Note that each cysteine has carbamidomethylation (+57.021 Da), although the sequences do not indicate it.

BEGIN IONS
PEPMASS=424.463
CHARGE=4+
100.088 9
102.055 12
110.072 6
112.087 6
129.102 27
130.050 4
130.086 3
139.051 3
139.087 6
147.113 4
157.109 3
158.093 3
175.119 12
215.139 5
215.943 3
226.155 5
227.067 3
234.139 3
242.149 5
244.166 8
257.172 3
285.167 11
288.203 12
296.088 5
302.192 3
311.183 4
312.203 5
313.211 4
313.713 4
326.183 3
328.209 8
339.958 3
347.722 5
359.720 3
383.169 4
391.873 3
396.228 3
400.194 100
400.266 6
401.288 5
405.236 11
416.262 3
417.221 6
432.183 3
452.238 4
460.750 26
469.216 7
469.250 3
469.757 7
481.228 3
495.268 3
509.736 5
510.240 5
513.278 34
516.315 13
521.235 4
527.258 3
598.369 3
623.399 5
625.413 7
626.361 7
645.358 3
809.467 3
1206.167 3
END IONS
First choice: unidentified
Neutral mass: 1693.823 Da

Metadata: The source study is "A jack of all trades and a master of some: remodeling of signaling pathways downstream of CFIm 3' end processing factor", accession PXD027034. The analysed material came from Homo sapiens. Conditions of this sample: material: cultured cells (cell line). Note that the instrument was Q Exactive HF.